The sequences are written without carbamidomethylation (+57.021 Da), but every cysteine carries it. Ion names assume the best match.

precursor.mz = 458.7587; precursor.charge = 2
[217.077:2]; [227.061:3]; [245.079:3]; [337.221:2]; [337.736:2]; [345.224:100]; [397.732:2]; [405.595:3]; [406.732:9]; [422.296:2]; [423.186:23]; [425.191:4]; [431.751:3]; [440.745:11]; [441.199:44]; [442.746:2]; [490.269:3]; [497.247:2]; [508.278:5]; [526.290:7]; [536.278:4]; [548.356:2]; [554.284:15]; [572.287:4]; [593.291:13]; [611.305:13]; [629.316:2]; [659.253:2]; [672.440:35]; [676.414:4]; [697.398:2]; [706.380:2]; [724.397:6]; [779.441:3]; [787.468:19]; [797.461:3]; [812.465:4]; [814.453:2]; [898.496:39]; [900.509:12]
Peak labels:
245.079: b2+
345.224: y3+
441.199: b3-H2O+
554.284: b4-H2O+
572.287: b4+
611.305: b5-H2O+
629.316: b5+
672.440: y5+
724.397: b6-H2O+
787.468: y6+
Proposed peptide: EDK[hydroxyisobutyryl]LGIR (prob. 90%)
Mods: hydroxyisobutyrylation on K3
Chemical formula: C39H69N11O14
Monoisotopic mass: 915.5025 Da
Intensity explained: 58%
Cleavages seen: 4 of 6
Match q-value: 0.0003
Precursor neutral mass: 915.503 Da

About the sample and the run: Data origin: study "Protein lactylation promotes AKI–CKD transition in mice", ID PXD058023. Material from Mus musculus was analysed. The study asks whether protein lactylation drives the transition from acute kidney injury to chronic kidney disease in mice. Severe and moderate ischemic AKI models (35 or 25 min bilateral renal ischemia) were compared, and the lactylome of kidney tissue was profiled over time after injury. Sample details: material: kidney. Digest: trypsin. Mass spectrometer used: timsTOF Pro. Peaks come from MaxQuant's processed lists, in which most multiply charged fragments are given as 1+.